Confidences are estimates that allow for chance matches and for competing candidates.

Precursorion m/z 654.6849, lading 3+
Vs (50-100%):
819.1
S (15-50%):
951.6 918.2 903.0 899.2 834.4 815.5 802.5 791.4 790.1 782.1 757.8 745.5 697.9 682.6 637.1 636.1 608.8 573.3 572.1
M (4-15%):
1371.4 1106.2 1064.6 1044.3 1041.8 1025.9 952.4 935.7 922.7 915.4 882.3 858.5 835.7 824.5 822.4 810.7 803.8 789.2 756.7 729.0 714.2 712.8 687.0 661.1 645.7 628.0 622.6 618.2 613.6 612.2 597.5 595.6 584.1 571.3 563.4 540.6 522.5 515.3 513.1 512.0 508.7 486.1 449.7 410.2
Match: VLENVGMTSIVPIEFEGK
Estimated probability: 90%
Precursor mass error: +7.6 ppm; Explained intensity: 25%; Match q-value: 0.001; Protein match: Carboxynorspermidine dehydrogenase (C8U37_12522, A0A2T5IAU4); Protein's organism: Trichococcus patagoniensis; Order not shown by the fragments: V1-E3, N4-I10, P12-F15, E16-K18
Peak annotations:
410.2	y(7)^2
522.5	b(10)^2
572.1	b(11)^2
810.7	y(15)^2
815.5	b(15)^2
819.1	y(7)
918.2	y(8)
1044.3	b(10)

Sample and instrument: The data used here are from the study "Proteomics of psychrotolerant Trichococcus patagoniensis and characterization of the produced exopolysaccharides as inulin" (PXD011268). Origin (species): Trichococcus patagoniensis. Recorded for this sample: strain: DSM 18806T; material: cells; treatment: growth at 0 °C; extract: French press lysate, in-gel tryptic digest; fraction: gel slice c. enzyme=trypsin. Precursors were fragmented using CID; instrument: LTQ Orbitrap. MS2 resolution: low (0.5 m/z tolerance).